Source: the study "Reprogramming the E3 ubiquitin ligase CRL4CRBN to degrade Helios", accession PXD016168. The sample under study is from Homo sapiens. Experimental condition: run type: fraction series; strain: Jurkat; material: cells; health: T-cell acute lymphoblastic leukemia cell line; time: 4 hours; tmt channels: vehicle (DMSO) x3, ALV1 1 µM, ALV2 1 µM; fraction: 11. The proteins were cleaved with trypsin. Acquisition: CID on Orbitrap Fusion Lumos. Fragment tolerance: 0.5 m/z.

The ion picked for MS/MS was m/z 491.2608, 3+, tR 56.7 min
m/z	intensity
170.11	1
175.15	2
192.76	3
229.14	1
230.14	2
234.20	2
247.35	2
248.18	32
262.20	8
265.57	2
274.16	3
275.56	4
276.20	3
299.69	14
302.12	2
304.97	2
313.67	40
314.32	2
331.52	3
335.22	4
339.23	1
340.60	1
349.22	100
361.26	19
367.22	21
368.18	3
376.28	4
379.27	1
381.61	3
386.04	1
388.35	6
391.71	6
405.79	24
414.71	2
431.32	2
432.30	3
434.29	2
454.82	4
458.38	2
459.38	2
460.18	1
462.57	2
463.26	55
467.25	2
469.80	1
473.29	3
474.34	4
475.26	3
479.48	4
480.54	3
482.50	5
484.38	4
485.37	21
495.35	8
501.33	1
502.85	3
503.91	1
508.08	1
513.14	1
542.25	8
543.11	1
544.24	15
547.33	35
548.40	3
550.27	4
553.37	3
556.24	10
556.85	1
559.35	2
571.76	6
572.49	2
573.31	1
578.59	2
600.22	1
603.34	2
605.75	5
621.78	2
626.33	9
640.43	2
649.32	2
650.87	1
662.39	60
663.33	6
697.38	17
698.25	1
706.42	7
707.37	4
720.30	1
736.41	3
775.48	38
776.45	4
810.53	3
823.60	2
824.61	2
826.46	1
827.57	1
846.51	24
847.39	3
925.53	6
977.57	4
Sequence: (tmt)-HQMALDWVSR [99%]
PTMs: a TMT 6/10/11-plex tag on the N-terminus
Bonds covered: 8 of 9
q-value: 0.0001
Source protein: LIX1-like protein (LIX1L, Q8IVB5)
Protein positions: 274-283
Species: Homo sapiens
Order not shown by the fragments: S9-R10
Fragment matches: {"b4^2+": 349.22, "y5": 662.39, "b6^2+": 463.26, "b3^2+": 313.67, "y6": 775.48, "y4": 547.33, "b2^2+": 248.18, "b5^2+": 405.79, "y7": 846.51, "b1": 367.22, "precursor-H2O^3+": 485.37, "y3": 361.26, "b4": 697.38, "y9-H2O^2+": 544.24, "b7^2+": 556.24, "b3": 626.33, "b2": 495.35, "y2": 262.20, "y6^2+": 388.35, "y5 isotope": 663.33, "b6": 925.53, "y6 isotope": 776.45, "y8": 977.57, "b5": 810.53, "y4 isotope": 548.40, "y9^2+": 553.37, "y7 isotope": 847.39, "b1 isotope": 368.18, "b4 isotope": 698.25}